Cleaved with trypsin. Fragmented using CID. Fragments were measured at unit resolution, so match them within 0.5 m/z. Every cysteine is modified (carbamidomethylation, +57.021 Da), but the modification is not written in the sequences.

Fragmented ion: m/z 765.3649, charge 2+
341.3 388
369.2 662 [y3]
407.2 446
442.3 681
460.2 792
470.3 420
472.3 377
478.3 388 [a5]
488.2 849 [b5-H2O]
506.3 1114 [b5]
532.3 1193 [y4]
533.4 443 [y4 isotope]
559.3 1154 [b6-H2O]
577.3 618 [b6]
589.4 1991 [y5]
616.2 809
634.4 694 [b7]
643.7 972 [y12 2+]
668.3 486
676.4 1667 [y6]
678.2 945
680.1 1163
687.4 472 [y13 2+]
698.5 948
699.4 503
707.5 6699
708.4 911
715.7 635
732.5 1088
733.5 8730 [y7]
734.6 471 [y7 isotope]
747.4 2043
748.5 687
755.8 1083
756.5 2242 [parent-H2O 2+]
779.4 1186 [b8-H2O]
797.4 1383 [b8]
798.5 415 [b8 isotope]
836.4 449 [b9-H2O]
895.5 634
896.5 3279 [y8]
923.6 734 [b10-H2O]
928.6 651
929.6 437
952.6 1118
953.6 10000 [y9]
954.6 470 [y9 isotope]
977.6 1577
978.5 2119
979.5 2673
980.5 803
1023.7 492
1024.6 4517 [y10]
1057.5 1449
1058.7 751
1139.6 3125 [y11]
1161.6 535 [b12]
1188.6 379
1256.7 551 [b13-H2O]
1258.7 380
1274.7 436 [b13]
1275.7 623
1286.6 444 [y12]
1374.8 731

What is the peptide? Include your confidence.
VGSFDAGYGSGYLAR[Label:13C(6)15N(4)] (prob. 99%)